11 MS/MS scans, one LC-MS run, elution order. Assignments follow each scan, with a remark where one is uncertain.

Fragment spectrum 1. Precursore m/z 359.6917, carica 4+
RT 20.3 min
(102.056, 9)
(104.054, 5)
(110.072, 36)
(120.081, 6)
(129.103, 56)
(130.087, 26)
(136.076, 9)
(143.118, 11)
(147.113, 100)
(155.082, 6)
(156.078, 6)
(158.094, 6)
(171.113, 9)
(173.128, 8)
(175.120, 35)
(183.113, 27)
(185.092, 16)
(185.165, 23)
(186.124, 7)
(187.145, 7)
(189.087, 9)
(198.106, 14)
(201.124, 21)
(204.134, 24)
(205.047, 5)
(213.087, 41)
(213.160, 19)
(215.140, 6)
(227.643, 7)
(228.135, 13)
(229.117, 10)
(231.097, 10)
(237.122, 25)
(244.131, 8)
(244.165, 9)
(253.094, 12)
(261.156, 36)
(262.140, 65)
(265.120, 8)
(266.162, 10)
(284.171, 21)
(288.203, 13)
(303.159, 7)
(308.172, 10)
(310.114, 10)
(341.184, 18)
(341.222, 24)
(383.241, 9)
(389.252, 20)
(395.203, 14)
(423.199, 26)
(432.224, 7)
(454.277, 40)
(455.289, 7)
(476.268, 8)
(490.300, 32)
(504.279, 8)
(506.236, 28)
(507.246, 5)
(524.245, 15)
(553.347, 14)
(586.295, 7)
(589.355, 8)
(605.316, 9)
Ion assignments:
  147.113 y1
  261.156 y2
  389.252 y3
  201.124 b2
  129.103 y1-H2O
  130.087 y1-NH3
  244.131 y2-NH3
  183.113 b2-H2O
  173.128 a2
  102.056 immonium E
  104.054 immonium M
Proposed sequence: TVSLEM(+15.99)LDAAKNK (tentative)

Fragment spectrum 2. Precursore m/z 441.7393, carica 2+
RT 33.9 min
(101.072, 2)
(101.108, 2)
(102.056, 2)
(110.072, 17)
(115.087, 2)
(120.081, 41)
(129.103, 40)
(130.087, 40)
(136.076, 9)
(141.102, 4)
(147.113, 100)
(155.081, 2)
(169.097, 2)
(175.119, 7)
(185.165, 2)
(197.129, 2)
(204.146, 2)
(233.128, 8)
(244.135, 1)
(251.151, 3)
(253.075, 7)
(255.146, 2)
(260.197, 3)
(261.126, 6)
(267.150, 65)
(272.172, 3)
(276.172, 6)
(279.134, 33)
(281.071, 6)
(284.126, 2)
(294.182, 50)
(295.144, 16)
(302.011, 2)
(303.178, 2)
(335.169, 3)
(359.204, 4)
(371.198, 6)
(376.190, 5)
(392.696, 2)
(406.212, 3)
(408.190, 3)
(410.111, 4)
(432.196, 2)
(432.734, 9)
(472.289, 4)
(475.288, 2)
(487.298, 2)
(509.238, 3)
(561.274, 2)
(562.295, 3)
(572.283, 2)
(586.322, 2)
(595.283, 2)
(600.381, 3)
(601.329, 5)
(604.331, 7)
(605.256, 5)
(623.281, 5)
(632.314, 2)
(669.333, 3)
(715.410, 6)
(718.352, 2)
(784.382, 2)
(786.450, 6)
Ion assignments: nothing assigned
Proposed sequence: none found

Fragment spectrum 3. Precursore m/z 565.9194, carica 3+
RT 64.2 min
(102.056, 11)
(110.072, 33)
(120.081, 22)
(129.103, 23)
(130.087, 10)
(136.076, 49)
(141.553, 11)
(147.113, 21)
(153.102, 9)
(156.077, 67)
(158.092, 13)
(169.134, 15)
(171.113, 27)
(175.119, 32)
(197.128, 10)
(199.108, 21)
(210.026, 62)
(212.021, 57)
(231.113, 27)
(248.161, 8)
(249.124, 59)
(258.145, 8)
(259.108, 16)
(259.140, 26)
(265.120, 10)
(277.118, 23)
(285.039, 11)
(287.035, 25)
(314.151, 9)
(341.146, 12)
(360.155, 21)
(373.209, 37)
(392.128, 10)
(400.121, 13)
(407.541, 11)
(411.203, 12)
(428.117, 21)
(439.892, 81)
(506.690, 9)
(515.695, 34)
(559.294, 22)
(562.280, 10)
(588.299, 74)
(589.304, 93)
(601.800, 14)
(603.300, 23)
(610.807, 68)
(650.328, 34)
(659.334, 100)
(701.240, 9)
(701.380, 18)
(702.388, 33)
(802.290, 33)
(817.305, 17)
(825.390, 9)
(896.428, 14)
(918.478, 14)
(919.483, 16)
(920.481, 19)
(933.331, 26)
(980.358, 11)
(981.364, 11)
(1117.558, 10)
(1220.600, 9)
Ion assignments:
  147.113 y1
  373.209 y3
  603.300 y5
  817.305 b6
  980.358 b7
  129.103 y1-H2O
  130.087 y1-NH3
  258.145 y2-H2O
  265.120 a2
  102.056 immonium E
  110.072 immonium H
  136.076 immonium Y
  981.364 b7 isotope
Proposed sequence: YEEHEEYITEPEK (fairly confident)
Molecular formula: C75H106N16O29 | Backbone bonds with an ion: 5 of 12

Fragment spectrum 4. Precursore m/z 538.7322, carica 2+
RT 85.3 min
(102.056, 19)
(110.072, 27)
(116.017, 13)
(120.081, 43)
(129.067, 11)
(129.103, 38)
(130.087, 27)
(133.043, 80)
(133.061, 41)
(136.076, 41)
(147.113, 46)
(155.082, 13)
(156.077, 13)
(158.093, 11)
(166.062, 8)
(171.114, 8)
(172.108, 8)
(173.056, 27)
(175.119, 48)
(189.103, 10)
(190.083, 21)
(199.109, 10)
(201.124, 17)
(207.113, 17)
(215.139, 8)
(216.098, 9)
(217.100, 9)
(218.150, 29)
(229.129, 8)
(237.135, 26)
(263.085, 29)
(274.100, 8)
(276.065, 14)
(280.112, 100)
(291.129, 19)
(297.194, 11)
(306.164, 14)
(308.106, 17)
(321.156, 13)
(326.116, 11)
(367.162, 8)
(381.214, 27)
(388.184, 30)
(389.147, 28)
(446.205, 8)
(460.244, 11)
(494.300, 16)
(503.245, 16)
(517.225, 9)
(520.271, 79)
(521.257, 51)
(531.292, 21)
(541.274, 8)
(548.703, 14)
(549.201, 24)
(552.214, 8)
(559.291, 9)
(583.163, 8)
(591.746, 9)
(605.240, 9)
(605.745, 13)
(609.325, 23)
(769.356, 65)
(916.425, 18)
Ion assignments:
  147.113 y1
  218.150 y2
  381.214 y3
  494.300 y4
  609.325 y5
  769.356 y6
  916.425 y7
  308.106 b2
  583.163 b4
  129.103 y1-H2O
  130.087 y1-NH3
  201.124 y2-NH3
  133.043 a1
  280.112 a2
  389.147 int. C(+57.02)DL
  552.214 int. C(+57.02)DLY
  120.081 immonium F
  136.076 immonium Y
Proposed sequence: C(+57.02)FC(+57.02)DLYAK (confident)
Molecular formula: C47H69N11O14S2 | Backbone bonds with an ion: 7 of 7 | Cleavage: one end was not made by the enzyme

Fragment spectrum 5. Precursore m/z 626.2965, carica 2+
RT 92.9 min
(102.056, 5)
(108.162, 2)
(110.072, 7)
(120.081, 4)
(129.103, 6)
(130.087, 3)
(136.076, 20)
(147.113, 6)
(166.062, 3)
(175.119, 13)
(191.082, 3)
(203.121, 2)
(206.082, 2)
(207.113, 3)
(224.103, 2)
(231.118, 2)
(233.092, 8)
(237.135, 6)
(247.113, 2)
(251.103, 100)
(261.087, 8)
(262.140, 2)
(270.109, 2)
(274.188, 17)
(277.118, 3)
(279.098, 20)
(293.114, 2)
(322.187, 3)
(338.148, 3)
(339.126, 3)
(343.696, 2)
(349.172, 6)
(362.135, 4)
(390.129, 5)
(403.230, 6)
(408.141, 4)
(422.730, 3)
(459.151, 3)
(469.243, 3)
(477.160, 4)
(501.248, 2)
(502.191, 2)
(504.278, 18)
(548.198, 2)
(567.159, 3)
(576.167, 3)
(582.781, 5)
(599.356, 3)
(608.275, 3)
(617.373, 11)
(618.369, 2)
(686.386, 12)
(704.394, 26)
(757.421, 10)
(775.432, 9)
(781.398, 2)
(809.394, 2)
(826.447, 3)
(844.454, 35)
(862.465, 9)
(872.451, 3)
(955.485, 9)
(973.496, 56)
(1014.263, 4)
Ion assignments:
  175.119 y1
  274.188 y2
  403.230 y3
  504.278 y4
  704.394 y6
  775.432 y7
  844.454 y8
  422.730 y8^2
  973.496 y9
  279.098 b2
  408.141 b3
  477.160 b4
  548.198 b5
  599.356 y5-H2O
  686.386 y6-H2O
  343.696 y6-H2O^2
  757.421 y7-H2O
  826.447 y8-H2O
  955.485 y9-H2O
  261.087 b2-H2O
  390.129 b3-H2O
  459.151 b4-H2O
  251.103 a2
  270.109 int. ES(-18.01)A
  293.114 int. YE
  362.135 int. YES(-18.01)
  102.056 immonium E
  136.076 immonium Y
Proposed sequence: DYES(-18.01)ASLTEVR (fairly confident)
Molecular formula: C53H82N14O21 | Backbone bonds with an ion: 8 of 10

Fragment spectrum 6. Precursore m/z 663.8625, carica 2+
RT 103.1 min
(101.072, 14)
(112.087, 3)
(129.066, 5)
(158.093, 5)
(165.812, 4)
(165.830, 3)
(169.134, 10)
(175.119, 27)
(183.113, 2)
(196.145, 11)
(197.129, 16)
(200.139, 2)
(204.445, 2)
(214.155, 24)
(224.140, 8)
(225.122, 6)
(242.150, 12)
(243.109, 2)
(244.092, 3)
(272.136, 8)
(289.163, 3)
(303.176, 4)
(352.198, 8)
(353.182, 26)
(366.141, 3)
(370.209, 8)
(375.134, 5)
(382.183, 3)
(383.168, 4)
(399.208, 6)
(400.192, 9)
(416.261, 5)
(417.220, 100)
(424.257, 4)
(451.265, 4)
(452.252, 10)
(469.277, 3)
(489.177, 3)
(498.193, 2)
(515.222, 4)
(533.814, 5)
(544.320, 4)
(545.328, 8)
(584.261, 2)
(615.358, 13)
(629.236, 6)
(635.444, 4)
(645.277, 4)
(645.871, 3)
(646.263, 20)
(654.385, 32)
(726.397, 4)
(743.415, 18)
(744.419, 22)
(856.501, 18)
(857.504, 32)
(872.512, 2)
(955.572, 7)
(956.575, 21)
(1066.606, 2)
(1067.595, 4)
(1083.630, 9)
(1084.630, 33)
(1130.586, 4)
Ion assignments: nothing assigned
Proposed sequence: no peptide assigned

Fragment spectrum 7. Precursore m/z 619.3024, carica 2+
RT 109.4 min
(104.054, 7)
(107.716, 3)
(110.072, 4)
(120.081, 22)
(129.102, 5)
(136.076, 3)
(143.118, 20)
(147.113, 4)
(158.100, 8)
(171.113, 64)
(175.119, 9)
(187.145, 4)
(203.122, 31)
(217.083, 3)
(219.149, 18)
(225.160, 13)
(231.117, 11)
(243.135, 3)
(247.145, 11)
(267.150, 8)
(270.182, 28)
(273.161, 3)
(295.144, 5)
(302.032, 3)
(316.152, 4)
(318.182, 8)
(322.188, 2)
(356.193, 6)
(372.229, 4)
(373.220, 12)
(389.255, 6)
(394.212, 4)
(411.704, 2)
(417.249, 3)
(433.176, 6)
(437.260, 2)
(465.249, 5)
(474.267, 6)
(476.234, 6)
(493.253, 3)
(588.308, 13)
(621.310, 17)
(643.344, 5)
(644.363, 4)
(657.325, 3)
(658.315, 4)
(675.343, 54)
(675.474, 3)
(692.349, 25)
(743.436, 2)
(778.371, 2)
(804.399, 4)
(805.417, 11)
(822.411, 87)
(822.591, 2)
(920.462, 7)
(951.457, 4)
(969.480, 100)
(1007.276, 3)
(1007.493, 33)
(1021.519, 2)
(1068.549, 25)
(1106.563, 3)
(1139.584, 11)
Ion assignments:
  175.119 y1
  493.253 y3
  621.310 y5
  692.349 y6
  920.462 y8
  1007.493 y9
  1106.563 y10
  231.117 b2
  433.176 b4
  203.122 a2
  316.152 int. SDI
  104.054 immonium M
Proposed sequence: MVSDIAGAW(+3.99)QR (fairly confident)
Molecular formula: C52H84N16O17S | Backbone bonds with an ion: 8 of 10

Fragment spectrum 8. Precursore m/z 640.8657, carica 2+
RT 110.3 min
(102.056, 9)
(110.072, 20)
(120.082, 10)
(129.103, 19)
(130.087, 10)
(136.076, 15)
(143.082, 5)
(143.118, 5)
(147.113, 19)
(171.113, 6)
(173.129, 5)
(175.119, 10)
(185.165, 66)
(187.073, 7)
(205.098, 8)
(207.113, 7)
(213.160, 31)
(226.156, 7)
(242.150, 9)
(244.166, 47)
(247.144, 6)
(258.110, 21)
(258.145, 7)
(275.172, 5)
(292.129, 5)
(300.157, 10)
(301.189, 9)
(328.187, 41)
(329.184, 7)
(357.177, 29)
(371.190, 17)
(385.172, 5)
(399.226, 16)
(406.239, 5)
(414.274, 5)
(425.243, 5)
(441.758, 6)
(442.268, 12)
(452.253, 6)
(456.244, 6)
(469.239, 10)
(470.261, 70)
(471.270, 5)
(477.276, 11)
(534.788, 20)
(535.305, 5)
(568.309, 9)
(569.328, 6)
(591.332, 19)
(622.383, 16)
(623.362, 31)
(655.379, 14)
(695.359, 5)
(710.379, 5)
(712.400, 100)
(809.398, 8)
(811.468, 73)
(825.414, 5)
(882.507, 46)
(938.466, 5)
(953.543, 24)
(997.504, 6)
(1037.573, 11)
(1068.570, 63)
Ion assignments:
  147.113 y1
  244.166 y2
  655.379 y6
  712.400 y7
  882.507 y9
  441.758 y9^2
  953.543 y10
  477.276 y10^2
  1068.570 y11
  534.788 y11^2
  591.332 y12^2
  213.160 b2
  328.187 b3
  399.226 b4
  470.261 b5
  569.328 b6
  811.468 b9
  406.239 b9^2
  1037.573 b11
  129.103 y1-H2O
  130.087 y1-NH3
  226.156 y2-H2O
  452.253 b5-H2O
  185.165 a2
  442.268 a5
  143.082 int. AA
  143.118 int. AV-CO
  171.113 int. AV
  187.073 int. DA
  242.150 int. AAV
  258.110 int. DAA
  300.157 int. LDA
  357.177 int. DAAV
  102.056 immonium E
Proposed sequence: VLDAAVGGKPEPK (confident)
Molecular formula: C57H97N15O18 | Backbone bonds with an ion: 10 of 12 | Cleavage: one end was not made by the enzyme

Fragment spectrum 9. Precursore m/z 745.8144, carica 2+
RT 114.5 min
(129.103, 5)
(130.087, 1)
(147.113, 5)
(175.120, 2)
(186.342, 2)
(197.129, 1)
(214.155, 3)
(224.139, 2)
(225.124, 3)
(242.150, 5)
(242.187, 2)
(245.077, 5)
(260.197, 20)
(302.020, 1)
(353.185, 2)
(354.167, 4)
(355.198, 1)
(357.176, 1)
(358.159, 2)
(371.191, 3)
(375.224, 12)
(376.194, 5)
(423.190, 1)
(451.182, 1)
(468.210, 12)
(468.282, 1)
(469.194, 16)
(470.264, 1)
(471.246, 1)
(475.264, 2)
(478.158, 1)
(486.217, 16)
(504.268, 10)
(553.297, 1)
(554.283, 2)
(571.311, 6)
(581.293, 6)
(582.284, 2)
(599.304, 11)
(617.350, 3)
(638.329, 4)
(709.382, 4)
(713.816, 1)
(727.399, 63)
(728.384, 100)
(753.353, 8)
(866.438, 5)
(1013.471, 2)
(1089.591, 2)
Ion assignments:
  175.120 y1
  376.194 y3
  475.264 y4
  638.329 y5
  753.353 y6
  866.438 y7
  1013.471 y8
  478.158 b4
  713.816 prec-CH4SO^2
Proposed sequence: SGDW(+31.99)M(+15.99)IDYVSNR (tentative)

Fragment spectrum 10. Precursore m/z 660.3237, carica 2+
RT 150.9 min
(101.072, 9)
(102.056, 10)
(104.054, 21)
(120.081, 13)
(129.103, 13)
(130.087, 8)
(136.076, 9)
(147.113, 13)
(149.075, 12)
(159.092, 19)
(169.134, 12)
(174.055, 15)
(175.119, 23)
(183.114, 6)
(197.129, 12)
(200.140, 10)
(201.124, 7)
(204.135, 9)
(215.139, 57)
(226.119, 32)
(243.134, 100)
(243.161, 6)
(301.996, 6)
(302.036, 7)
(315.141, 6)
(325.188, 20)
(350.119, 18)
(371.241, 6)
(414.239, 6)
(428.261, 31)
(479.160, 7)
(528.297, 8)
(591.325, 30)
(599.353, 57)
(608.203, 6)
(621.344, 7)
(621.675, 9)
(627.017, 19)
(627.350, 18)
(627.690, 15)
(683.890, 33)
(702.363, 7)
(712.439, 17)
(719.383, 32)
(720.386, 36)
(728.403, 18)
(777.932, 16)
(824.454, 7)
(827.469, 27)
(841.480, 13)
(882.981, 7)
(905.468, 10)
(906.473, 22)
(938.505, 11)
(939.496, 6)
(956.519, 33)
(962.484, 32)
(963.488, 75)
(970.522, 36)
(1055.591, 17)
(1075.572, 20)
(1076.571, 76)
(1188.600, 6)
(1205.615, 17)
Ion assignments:
  175.119 y1
  599.353 y5
  712.439 y6
  841.480 y7
  970.522 y8
  1188.600 y9
  350.119 b2
  479.160 b3
  608.203 b4
  824.454 y7-NH3
  102.056 immonium E
  104.054 immonium M
  159.092 immonium W
Proposed sequence: MW(+31.99)EELPEVVR (fairly confident)
Molecular formula: C58H90N14O19S | Backbone bonds with an ion: 6 of 9

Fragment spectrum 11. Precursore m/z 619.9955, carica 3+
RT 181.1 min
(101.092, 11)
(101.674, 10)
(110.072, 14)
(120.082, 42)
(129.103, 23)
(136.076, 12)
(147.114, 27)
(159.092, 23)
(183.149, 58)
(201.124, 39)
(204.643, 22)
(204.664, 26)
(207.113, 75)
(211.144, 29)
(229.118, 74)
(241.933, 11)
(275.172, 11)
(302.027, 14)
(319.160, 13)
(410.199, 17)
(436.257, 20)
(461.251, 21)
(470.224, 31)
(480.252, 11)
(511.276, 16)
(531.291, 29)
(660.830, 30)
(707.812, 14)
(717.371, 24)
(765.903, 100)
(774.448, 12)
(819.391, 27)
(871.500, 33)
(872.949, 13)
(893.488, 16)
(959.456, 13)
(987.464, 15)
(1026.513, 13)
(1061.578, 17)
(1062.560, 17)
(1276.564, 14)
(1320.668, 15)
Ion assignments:
  147.114 y1
  275.172 y2
  461.251 y3
  774.448 y6
  871.500 y7
  436.257 y7^2
  1320.668 y12
  660.830 y12^2
  717.371 y13^2
  765.903 y14^2
  872.949 y16^2
  229.118 b2
  819.391 b8
  987.464 b10
  129.103 y1-H2O
  201.124 a2
  183.149 int. PI-CO
  211.144 int. PI
  159.092 immonium W
Proposed sequence: LDVPISGDPAPTVIWQK + a sodium ion in place of a proton (+21.982 Da) (site open) (fairly confident)

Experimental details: Source organism: Homo sapiens. Experimental condition: run type: pooled QC; method: Q Exactive HF-X, label-free data-dependent acquisition, unfractionated. Proteolytic enzyme: trypsin. Tandem mass spectra were obtained by HCD.